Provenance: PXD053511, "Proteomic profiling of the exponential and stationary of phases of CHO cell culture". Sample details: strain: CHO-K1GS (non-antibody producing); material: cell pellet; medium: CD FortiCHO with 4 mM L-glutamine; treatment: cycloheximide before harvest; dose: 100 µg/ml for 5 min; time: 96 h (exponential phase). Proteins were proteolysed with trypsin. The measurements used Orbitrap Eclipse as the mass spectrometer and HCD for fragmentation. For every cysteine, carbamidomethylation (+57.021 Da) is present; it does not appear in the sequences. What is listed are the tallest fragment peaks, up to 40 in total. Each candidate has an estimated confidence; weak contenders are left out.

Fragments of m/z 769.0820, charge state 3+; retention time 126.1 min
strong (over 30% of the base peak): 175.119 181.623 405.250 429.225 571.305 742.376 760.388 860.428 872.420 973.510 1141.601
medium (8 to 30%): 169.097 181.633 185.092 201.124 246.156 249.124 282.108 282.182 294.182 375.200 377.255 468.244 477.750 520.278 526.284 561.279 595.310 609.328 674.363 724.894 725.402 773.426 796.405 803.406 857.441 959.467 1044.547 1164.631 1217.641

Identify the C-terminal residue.
Arginine, written R.

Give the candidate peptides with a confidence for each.
DPSLLSFPPPLPALGELWEAR
Estimated probability: 95%
Could also be: none close

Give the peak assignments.
169.10 int. PA, 175.12 y1, 185.09 a2, 201.12 int. SL, 246.16 y2, 282.11 b3-H2O, 282.18 int. LPA, 375.20 y3, 405.25 int. PPPL, 468.24 int. PALGE, 526.28 b5, 561.28 y4, 571.31 y10^2, 595.31 b6-H2O, 674.36 y5, 724.89 y13^2, 725.40 y13^2 isotope, 742.38 b7-H2O, 760.39 b7, 773.43 y14^2, 803.41 y6, 857.44 b8, 860.43 y7, 973.51 y8, 1044.55 y9, 1141.60 y10, 1164.63 b11

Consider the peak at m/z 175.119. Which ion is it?
For m/z 175.119, the assignment is y1: the last residue (R), charge 1+.

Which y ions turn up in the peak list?
y1, y2, y3, y4, y5, y6, y7, y8, y9, y10, y13 and y14.

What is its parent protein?
Delta(14)-sterol reductase LBR (Lbr, G3GRA0), residues 241 to 261.

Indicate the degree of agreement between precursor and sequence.
The error is +3.8 ppm relative to the theoretical m/z of 769.0791.